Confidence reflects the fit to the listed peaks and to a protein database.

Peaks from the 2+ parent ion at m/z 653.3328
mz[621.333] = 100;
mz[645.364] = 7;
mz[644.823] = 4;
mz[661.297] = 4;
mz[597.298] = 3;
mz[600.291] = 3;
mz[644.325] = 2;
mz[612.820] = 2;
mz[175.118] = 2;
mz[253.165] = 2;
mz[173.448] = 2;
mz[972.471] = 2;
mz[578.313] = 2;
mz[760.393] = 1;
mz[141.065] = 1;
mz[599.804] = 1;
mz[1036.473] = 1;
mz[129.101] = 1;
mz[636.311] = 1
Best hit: LRM[+15.9949]EDALNATR, 90%
Intensity explained: 91% | Cleavages seen: 4 of 10 | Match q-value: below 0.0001 | Measured neutral mass: 1304.651 Da
Fragment matches:
175.118 y1+
645.364 y6+
760.393 y7+
1036.473 y9+
661.297 b5+
972.471 y9-CH4SO+
253.165 b2-NH3+
597.298 b5-CH4SO+
621.333 p-CH4SO++
644.325 p-H2O++
644.823 p-NH3++

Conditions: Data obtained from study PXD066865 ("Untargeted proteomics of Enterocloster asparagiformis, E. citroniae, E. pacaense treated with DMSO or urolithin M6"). Recorded for this sample: material: cell lysate; treatment: vehicle (DMSO); time: 4 h. Proteolysis: trypsin. The data come from Orbitrap Fusion.